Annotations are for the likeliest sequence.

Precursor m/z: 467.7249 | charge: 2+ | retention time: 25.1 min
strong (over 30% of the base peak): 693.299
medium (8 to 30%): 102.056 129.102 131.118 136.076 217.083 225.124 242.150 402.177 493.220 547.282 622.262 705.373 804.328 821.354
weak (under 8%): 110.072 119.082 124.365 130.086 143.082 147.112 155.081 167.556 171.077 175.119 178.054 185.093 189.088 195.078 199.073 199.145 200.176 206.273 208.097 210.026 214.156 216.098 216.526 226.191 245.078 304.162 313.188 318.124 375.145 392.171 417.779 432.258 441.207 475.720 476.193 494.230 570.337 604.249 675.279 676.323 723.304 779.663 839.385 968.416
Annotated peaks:
693.299  y6
493.220  y4
622.262  y5
402.177  y7-H2O++
242.150  b2
804.328  y7-NH3
821.354  y7
225.124  b2-NH3
102.056  imm. E
392.171  y3
313.188  b3
175.119  y1
214.156  a2
604.249  y5-H2O
318.124  y2-NH3
476.193  y4-NH3
375.145  y3-NH3
Candidate: IQAETGC[Carbamidomethyl]R
Match probability: 99%
Other contenders: none
PTMs: carbamidomethylation on C7
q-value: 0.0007

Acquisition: Peptides were generated by digestion with trypsin. Acquired on Q Exactive with HCD.